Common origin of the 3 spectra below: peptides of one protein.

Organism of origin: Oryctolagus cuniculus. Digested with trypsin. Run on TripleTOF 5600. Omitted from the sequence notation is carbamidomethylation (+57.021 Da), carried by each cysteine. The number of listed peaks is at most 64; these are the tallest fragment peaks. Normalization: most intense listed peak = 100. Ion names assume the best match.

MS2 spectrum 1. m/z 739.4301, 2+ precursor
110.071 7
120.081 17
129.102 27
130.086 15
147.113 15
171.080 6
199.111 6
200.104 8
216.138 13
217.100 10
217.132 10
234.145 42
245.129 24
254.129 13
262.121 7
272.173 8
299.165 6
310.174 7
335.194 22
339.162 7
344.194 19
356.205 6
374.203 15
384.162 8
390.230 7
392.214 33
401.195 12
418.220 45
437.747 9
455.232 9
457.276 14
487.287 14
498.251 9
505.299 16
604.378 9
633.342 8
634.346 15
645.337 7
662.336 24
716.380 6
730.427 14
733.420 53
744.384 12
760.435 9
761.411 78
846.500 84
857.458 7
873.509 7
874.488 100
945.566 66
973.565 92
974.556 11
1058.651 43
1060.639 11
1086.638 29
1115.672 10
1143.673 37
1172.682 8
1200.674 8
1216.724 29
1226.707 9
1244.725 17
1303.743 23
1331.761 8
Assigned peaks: 147.113 [y1] | 234.145 [y2] | 335.194 [y3] | 392.214 [y4] | 505.299 [y5] | 604.378 [y6] | 1060.639 [y10] | 1216.724 [y11] | 262.121 [b2] | 418.220 [b3] | 662.336 [b5] | 761.411 [b6] | 874.488 [b7] | 437.747 [b7^2+] | 973.565 [b8] | 487.287 [b8^2+] | 1086.638 [b9] | 1143.673 [b10] | 1244.725 [b11] | 1331.761 [b12] | 129.102 [y1-18] | 130.086 [y1-17] | 216.138 [y2-18] | 374.203 [y4-18] | 945.566 [y9-18] | 401.195 [b3-17] | 498.251 [b4-17] | 744.384 [b6-17] | 857.458 [b7-17] | 1226.707 [b11-18] | 390.230 [a3] | 634.346 [a5] | 733.420 [a6] | 846.500 [a7] | 1058.651 [a9] | 1115.672 [a10] | 730.427 [parent-18^2+] | 217.132 [int(PF-28)] | 245.129 [int(PF)] | 120.081 [imm(F)]
Matches:
1. FNRPFVIVLGTSK, probability 99%

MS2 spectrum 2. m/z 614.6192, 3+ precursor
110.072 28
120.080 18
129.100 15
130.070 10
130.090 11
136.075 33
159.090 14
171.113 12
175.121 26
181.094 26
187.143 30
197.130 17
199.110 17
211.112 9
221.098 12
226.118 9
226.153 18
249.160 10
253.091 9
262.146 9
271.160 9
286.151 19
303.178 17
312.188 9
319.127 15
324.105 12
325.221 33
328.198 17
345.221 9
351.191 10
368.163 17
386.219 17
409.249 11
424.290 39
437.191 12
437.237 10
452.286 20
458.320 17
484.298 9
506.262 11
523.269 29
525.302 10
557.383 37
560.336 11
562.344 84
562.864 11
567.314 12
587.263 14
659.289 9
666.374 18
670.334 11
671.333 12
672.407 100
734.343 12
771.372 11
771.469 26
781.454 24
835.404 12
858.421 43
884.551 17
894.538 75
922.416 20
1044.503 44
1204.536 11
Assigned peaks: 175.121 [y1] | 303.178 [y2] | 587.263 [y4] | 835.404 [y6] | 922.416 [y7] | 197.130 [b2] | 734.343 [b6] | 286.151 [y2-17] | 858.421 [y7-64] | 1044.503 [y8-64] | 1204.536 [y9-64] | 110.072 [imm(H)] | 120.080 [imm(F)] | 136.075 [imm(Y)] | 159.090 [imm(W)]
Matches:
1. VPTLYCWSTFHM[Oxidation]QR, probability 99%

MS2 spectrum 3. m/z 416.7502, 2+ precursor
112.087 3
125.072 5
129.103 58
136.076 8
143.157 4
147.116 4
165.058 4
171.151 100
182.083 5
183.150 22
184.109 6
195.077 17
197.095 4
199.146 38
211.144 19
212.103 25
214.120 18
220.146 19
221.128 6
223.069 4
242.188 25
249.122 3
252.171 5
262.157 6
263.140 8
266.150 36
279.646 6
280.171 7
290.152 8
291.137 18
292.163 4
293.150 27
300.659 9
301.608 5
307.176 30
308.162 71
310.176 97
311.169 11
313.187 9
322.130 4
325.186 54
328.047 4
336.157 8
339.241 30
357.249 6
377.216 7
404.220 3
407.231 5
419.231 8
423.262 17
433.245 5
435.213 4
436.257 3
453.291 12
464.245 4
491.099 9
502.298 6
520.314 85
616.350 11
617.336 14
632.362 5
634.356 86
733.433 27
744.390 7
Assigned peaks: 182.083 [y1] | 310.176 [y2] | 423.262 [y3] | 520.314 [y4] | 634.356 [y5] | 733.433 [y6] | 199.146 [b2] | 313.187 [b3] | 293.150 [y2-17] | 617.336 [y5-17] | 171.151 [a2] | 183.150 [int(PI-28)] | 184.109 [int(NP-28)] | 211.144 [int(PI)] | 212.103 [int(NP)] | 214.120 [int(VN)] | 242.188 [int(IK)] | 325.186 [int(NPI)] | 339.241 [int(PIK)] | 136.076 [imm(Y)]
Matches:
1. VVNPIKY, probability 99%

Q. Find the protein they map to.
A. Serpin domain-containing protein (A0A5F9CUK5).

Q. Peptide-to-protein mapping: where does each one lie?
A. VPTLYCWSTFHMQR (240-253), FNRPFVIVLGTSK (388-400), VVNPIKY (413-419).

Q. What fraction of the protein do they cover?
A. The peptides include 34 of the 419 residues of the protein (8%).